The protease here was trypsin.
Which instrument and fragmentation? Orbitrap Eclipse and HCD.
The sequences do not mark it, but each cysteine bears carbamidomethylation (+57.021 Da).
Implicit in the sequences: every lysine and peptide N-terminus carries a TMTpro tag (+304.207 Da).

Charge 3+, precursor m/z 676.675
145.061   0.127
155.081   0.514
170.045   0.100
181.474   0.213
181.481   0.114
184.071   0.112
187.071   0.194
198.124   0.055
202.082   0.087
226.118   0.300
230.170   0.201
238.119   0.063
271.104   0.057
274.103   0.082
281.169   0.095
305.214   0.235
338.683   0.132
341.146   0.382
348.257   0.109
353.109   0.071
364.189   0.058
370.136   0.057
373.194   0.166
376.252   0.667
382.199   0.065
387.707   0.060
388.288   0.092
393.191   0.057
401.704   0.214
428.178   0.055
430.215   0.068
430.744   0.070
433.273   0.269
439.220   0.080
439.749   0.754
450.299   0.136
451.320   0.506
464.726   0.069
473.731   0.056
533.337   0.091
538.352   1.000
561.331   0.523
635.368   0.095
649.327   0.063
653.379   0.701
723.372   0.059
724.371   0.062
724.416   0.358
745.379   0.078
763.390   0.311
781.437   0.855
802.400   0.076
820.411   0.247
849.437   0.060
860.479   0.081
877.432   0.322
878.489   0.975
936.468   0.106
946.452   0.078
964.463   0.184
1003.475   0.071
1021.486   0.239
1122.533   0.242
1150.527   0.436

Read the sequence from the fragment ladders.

At charge 3+, a precursor m/z of 676.675 gives a neutral mass of 2027.003 Da.

y series, read from the C-terminus, beginning at water plus a proton (19.018):
y1 451.320: +432.302 = K(+304.21)
y2 538.352: +87.032 = S
y3 653.379: +115.027 = possibly D
y4 724.416: +71.037 = A
y5 781.437: +57.021 = G
y6 878.489: +97.052 = P
Mass difference, last y ion to MH+: 1149.52 = an unassigned stretch

Start at 1.007 (a proton) and follow the b series from the N-terminus:
b1 376.252: +375.245 = A with the terminal +304.21
b2 433.273: +57.021 = G
b3 561.331: +128.058 = Q
b5 763.390: +202.059 = possibly A + M, or D + S
b6 820.411: +57.021 = G
b7 877.432: +57.021 = G
b8 964.463: +87.031 = S
b9 1021.486: +57.023 = G
b10 1150.527: +129.041 = E

Result: AGQ<202.059>GGSGEPGA<115.027>SK, incomplete where a mass is shown.

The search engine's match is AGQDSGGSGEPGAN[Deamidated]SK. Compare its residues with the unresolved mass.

DS accounts for the 202.059 gap (calc. 202.059).
N[Deamidated] accounts for the 115.027 gap (calc. 115.027).
Its calculated mass is 2027.005 Da, and the precursor gives 2027.003.

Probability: 0.99
Fragment assignments: 145.06 int(SG), 155.08 int(PG), 184.07 int(SGG-H2O), 187.07 int(GE), 202.08 int(SGG), 226.12 int(PGA), 274.10 int(SGE), 305.21 cleaved tag, 341.15 int(GEPG), 348.26 a1, 376.25 b1, 428.18 int(PGAN[Deamidated]S), 430.74 y6-H2O(2+), 433.27 b2, 439.75 y6(2+), 451.32 y1, 533.34 a3, 538.35 y2, 561.33 b3, 635.37 y3-H2O, 653.38 y3, 724.42 y4, 745.38 b5-H2O, 763.39 b5, 781.44 y5, 802.40 b6-H2O, 820.41 b6, 849.44 a7, 860.48 y6-H2O, 877.43 b7, 878.49 y6, 936.47 a8, 946.45 b8-H2O, 964.46 b8, 1003.48 b9-H2O, 1021.49 b9, 1122.53 a10, 1150.53 b10